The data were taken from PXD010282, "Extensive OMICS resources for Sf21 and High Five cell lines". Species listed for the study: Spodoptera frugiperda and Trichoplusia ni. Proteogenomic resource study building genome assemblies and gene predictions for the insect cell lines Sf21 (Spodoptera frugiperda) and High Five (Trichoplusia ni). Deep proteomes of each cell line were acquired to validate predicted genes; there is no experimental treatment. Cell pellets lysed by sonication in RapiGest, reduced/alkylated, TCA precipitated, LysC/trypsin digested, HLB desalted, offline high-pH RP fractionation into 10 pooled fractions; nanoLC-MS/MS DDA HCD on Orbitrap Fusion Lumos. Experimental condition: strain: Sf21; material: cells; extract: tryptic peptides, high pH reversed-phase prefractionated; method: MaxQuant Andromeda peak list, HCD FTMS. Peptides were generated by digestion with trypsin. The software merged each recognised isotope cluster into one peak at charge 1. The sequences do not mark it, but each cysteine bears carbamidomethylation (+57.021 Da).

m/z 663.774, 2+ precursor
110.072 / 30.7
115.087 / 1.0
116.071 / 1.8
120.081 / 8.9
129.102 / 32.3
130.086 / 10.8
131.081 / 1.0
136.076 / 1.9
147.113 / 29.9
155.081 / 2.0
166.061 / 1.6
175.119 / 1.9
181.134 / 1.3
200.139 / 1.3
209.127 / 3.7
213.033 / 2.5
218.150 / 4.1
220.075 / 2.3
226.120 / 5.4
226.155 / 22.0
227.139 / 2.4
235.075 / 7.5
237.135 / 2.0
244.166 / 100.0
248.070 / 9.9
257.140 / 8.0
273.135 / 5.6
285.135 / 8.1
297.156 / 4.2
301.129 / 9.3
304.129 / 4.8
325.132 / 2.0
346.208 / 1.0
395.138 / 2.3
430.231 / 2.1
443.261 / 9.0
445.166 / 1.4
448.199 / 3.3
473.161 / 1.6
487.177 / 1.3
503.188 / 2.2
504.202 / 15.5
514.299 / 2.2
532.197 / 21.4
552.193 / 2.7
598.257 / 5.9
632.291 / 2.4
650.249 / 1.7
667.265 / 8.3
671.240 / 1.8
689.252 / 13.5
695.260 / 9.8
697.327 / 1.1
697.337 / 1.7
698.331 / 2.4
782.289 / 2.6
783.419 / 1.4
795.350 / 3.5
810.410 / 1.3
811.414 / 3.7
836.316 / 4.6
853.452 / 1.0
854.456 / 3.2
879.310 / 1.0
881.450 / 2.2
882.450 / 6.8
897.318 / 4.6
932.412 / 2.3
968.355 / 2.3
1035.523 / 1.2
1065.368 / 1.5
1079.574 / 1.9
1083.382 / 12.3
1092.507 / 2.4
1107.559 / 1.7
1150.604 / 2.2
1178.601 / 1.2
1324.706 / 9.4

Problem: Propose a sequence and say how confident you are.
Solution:
1) SCFHYSDADPK - 0.99

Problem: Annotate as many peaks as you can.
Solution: 110.072 [Imm-H] | 120.081 [Imm-F] | 129.102 [y1-H2O] | 130.086 [y1-NH3] | 136.076 [Imm-Y] | 147.113 [y1] | 220.075 [a2] | 226.155 [y2-H2O] | 227.139 [y2-NH3] | 244.166 [y2] | 248.070 [b2] | 257.140 [internal FH-CO] | 273.135 [y5^2] | 285.135 [internal FH] | 301.129 [internal HY] | 395.138 [b3] | 430.231 [y4] | 445.166 [internal CFH] | 448.199 [internal FHY] | 503.188 [internal HYSD] | 504.202 [a4] | 532.197 [b4] | 632.291 [y6] | 667.265 [a5] | 695.260 [b5] | 782.289 [b6] | 795.350 [y7] | 879.310 [b7-H2O] | 897.318 [b7] | 932.412 [y8] | 968.355 [b8] | 1065.368 [b9-H2O] | 1083.382 [b9]

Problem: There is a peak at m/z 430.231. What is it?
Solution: m/z 430.231: y4, the last 4 residues (ADPK), charge 1+.

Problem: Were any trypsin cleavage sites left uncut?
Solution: There are none.

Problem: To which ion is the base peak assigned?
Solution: Peak at m/z 244.166, assigned y2: the last 2 residues (PK), charge 1+.

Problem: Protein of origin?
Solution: SFRICE_037126 (SFRICE_037126, A0A2H1WDE4, Spodoptera frugiperda), residues 73 to 83; the same sequence is also encoded elsewhere (other genes: 2).